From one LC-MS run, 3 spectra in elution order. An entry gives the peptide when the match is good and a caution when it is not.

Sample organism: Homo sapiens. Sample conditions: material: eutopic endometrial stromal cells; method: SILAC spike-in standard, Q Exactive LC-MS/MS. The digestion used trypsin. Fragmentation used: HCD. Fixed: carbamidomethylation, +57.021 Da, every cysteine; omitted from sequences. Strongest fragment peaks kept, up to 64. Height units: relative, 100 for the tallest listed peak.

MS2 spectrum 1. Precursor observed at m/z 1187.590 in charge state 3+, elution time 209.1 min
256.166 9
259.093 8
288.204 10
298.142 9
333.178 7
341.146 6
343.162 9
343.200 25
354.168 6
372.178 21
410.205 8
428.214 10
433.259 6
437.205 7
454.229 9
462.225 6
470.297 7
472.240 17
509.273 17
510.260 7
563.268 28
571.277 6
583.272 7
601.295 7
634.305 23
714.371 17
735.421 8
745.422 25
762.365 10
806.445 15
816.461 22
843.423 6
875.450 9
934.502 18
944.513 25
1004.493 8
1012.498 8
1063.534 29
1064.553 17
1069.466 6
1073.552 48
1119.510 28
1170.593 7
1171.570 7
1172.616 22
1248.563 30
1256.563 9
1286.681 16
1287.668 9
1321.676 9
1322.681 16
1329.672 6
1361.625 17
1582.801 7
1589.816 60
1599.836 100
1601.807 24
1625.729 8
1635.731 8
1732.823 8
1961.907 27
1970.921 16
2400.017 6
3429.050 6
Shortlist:
  [Acetyl]-SKRALEQQVEEMKTQLEELEDELQATEDAK	85%
Modifications: acetylation on the N-terminus; Chemical formula: C148H246N40O59S; Taxon: Homo sapiens
Peaks accounted for: 1599.836 is b13, 1248.563 is y11, 1119.510 is y10, 563.268 is y5, 1961.907 is y17, 343.200 is int TQL, 634.305 is y6, 372.178 is int LEE, 472.240 is int TQLE, 1322.681 is b11-H2O, 762.365 is y7, 875.450 is y8, 1004.493 is y9, 1732.823 is y15, 333.178 is y3, 1582.801 is b13-NH3, 462.225 is y4, 354.168 is int LEE-H2O

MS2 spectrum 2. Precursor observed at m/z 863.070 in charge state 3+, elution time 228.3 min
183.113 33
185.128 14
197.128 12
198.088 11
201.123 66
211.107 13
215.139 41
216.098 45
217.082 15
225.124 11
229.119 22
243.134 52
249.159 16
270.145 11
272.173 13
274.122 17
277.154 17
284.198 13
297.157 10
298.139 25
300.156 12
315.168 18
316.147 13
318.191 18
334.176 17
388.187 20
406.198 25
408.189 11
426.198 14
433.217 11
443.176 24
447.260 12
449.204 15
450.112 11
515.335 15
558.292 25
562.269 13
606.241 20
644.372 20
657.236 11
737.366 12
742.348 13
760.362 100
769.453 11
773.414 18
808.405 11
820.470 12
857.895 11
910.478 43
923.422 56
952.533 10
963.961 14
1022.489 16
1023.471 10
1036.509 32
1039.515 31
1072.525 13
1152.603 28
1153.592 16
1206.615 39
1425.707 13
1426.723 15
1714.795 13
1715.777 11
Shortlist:
  EVSQVDTICECLLEHEEQVLR as its M+1 isotope	85%
  EVSQ[Deamidated]VDTICECLLEHEEQVLR	5%
Either deamidation, or the instrument picked a heavier isotope.
Modifications: only the fixed ones; Chemical formula: C107H176N30O40S2; Taxon: Homo sapiens
Peaks accounted for (top candidate): 201.123 is a2, 910.478 is y7, 1039.515 is y8, 1152.603 is y9, 298.139 is b3-H2O, 229.119 is b2, 644.372 is y5, 773.414 is y6, 315.168 is int VSQ, 1022.489 is y16^2+, 515.335 is y4, 426.198 is b4-H2O, 1714.795 is y13, 211.107 is b2-H2O, 316.147 is b3, 1425.707 is y11, 857.895 is y13^2+, 450.112 is int CEC, 297.157 is int VSQ-H2O

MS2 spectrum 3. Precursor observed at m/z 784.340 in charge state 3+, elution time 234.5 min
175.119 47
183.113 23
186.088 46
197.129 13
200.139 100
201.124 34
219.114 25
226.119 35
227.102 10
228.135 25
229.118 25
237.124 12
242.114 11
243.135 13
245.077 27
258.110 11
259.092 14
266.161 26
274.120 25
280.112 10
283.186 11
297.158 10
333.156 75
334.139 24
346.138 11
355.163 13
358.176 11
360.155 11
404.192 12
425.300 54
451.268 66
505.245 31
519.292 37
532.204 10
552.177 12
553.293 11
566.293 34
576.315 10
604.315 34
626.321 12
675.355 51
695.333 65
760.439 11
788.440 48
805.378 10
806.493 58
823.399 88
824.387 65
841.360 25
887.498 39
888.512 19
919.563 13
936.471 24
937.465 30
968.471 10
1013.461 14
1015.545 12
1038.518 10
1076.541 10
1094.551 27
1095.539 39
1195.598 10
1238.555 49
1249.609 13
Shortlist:
  NAFACFDEEATGTIQ[Deamidated]EDYLR	50%
  NAFACFDEEATGTIQEDYLR as its M+1 isotope	45%
Either deamidation, or the instrument picked a heavier isotope.
Peaks accounted for (top candidate): 333.156 is b3, 451.268 is y3, 695.333 is y5, 824.387 is y6, 175.119 is y1, 186.088 is b2, 1095.539 is y9, 566.293 is y4, 937.465 is y7, 1249.609 is y11-H2O, 404.192 is b4, 552.177 is int CFDE, 1038.518 is y8